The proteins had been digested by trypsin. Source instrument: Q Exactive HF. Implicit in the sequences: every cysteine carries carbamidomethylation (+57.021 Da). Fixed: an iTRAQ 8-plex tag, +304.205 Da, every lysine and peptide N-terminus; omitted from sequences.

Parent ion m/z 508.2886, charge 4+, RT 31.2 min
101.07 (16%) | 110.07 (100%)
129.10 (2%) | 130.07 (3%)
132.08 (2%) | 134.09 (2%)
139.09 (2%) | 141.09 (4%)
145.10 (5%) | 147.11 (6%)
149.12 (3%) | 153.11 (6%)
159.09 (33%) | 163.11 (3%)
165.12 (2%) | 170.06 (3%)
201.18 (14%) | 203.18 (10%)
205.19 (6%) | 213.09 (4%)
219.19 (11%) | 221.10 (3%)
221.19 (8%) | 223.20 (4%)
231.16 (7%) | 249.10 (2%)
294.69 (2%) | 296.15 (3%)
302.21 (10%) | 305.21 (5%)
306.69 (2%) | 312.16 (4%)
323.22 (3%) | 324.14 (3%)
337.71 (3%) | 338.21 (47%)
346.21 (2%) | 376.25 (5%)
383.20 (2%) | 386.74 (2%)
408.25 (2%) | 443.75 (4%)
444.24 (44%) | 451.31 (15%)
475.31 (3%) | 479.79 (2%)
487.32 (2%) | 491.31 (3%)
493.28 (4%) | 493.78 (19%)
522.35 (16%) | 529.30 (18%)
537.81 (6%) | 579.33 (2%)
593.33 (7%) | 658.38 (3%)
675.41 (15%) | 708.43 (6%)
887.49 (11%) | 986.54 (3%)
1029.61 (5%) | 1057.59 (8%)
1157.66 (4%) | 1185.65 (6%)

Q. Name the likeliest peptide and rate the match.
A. RVDPDVAQHWAK [almost certain]

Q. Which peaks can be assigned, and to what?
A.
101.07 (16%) imm. Q | 110.07 (100%) imm. H
129.10 (2%) ? | 130.07 (3%) ?
132.08 (2%) ? | 134.09 (2%) ?
139.09 (2%) ? | 141.09 (4%) ?
145.10 (5%) ? | 147.11 (6%) ?
149.12 (3%) ? | 153.11 (6%) ?
159.09 (33%) imm. W | 163.11 (3%) ?
165.12 (2%) ? | 170.06 (3%) ?
201.18 (14%) ? | 203.18 (10%) ?
205.19 (6%) ? | 213.09 (4%) internal DP
219.19 (11%) ? | 221.10 (3%) ?
221.19 (8%) ? | 223.20 (4%) ?
231.16 (7%) b(1) 2+ | 249.10 (2%) ?
294.69 (2%) ? | 296.15 (3%) internal HW-CO
302.21 (10%) ? | 305.21 (5%) ?
306.69 (2%) ? | 312.16 (4%) internal VDP
323.22 (3%) ? | 324.14 (3%) internal HW
337.71 (3%) ? | 338.21 (47%) b(3) 2+
346.21 (2%) y(3)-NH3 2+ | 376.25 (5%) ?
383.20 (2%) ? | 386.74 (2%) b(4) 2+
408.25 (2%) ? | 443.75 (4%) ?
444.24 (44%) b(5) 2+ | 451.31 (15%) y(1)
475.31 (3%) ? | 479.79 (2%) ?
487.32 (2%) ? | 491.31 (3%) ?
493.28 (4%) ? | 493.78 (19%) b(6) 2+
522.35 (16%) y(2) | 529.30 (18%) b(7) 2+
537.81 (6%) ? | 579.33 (2%) ?
593.33 (7%) b(8) 2+ | 658.38 (3%) b(3)-NH3
675.41 (15%) b(3) | 708.43 (6%) y(3)
887.49 (11%) b(5) | 986.54 (3%) b(6)
1029.61 (5%) ? | 1057.59 (8%) b(7)
1157.66 (4%) ? | 1185.65 (6%) b(8)

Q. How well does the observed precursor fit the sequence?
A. A theoretical m/z of 508.2902 puts the error at -3.2 ppm.

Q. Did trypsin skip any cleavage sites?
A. 1, located after R1.

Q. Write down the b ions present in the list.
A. b1, b3, b4, b5, b6, b7 and b8.

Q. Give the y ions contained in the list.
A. y1, y2 and y3.